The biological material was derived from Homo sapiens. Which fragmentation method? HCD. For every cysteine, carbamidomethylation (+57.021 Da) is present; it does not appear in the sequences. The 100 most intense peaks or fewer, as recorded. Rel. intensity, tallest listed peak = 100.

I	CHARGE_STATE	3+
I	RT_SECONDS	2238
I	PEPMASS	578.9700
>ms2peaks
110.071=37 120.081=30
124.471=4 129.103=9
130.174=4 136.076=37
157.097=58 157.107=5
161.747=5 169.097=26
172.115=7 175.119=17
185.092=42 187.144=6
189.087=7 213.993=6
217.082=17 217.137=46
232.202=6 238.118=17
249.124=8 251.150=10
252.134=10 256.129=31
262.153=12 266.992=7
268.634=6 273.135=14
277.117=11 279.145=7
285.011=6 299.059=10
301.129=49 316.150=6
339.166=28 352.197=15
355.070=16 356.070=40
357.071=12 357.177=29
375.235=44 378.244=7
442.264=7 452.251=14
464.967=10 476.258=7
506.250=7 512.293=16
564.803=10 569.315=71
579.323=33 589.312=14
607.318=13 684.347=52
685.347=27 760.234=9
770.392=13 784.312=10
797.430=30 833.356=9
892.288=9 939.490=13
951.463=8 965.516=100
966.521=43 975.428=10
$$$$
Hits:
* SPATIHYPALDGHLSR [99%]
Monoisotopic mass: 1733.8849 Da
Mass error: +1.9 ppm
Share of listed intensity explained: 69%
Measured neutral mass: 1733.888 Da
Fragment ions: imm(H) = 110.071, imm(Y) = 136.076, a2 = 157.097, y1-H2O = 157.107, internal PA = 169.097, y1 = 175.119, b2 = 185.092, b3-H2O = 238.118, internal IH = 251.150, b3 = 256.129, y2 = 262.153, internal HY-CO = 273.135, internal HY = 301.129, b4-H2O = 339.166, internal TIH = 352.197, b4 = 357.177, y3 = 375.235, b5-H2O = 452.251, y4 = 512.293, y5 = 569.315, a6 = 579.323, b6-H2O = 589.312, b6 = 607.318, y6 = 684.347, y6 isotope = 685.347, b7 = 770.392, y7 = 797.430, y9 = 965.516, y9 isotope = 966.521